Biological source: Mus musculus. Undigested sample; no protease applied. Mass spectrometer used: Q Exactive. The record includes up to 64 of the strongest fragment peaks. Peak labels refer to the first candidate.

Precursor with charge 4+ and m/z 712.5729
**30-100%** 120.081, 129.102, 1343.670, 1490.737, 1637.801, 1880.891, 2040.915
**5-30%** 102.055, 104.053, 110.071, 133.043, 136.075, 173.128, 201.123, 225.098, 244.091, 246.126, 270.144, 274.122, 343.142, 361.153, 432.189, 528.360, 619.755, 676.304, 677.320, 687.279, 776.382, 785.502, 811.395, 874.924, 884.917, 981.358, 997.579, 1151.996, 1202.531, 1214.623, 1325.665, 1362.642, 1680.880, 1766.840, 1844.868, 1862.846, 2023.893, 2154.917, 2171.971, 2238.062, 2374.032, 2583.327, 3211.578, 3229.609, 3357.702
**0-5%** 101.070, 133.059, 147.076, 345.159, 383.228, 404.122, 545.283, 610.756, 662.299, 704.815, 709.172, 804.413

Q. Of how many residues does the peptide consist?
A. Residues: 23.

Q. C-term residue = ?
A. It is lysine (K).

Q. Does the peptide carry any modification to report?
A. Yes. Modification entry: carbamidomethylation on C3, carbamidomethylation on C8 and carbamidomethylation on C15.

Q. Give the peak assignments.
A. y(4) at 528.360, y(6) at 785.502, y(8) at 997.579, y(10) at 1214.623, y(11) at 1343.670, y(12) at 1490.737, y(13) at 1637.801, y(14) at 1766.840, y(15) at 1880.891, y(16) at 2040.915, y(17) at 2171.971, y(18)^2 at 1151.996, y(19) at 2374.032, b(2) at 201.123, b(3) at 361.153, b(5) at 545.283, b(6) at 676.304, y(1)-18 at 129.102, y(11)-18 at 1325.665, y(14)-18^2 at 874.924, y(16)-17 at 2023.893, y(17)-17 at 2154.917, b(3)-18 at 343.142, a(2) at 173.128, NE internal at 244.091, C[Carbamidomethyl]I-28 internal at 246.126, C[Carbamidomethyl]I internal at 274.122, C[Carbamidomethyl]IA internal at 345.159, C[Carbamidomethyl]NE internal at 404.122, SC[Carbamidomethyl]IA internal at 432.189, Imm-E at 102.055, Imm-M at 104.053, Imm-F at 120.081, Imm-C(cam) at 133.043

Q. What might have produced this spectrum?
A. LSC[Carbamidomethyl]IAMMC[Carbamidomethyl]NEFFEGC[Carbamidomethyl]PDKEPRKK, probability 99%

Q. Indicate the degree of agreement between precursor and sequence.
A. The error is -2.0 ppm relative to the theoretical m/z of 712.5743.

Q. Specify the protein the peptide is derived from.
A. Protein S100-A4 (S100a4, P07091), residues 79 to 101.

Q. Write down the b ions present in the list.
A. b2, b3, b5 and b6.